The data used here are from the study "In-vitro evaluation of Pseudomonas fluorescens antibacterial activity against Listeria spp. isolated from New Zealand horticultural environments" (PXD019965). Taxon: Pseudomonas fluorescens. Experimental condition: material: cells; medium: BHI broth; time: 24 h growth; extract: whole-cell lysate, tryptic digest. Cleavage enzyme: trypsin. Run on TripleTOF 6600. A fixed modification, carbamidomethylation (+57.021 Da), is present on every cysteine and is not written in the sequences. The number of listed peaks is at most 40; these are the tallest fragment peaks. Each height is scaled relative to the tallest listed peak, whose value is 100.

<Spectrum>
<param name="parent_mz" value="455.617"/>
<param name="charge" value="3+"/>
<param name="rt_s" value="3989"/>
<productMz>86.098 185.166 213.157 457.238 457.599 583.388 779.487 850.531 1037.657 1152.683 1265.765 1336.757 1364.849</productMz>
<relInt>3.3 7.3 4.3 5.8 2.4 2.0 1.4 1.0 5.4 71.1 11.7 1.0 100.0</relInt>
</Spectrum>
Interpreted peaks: 86.098 -> imm. L/I, 185.166 -> a(2), 213.157 -> b(2), 583.388 -> y(5), 779.487 -> y(7)-NH3, 850.531 -> y(8)-NH3, 1037.657 -> y(10), 1152.683 -> y(11), 1265.765 -> y(12)
Proposed sequence: VLDGLAGRPLVVR
Confidence: highly likely
Next best: nothing close
Matched intensity: 50% | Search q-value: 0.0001 | Measured neutral mass: 1363.829 Da | Residues the ladder does not order: G4-R8, P9-R13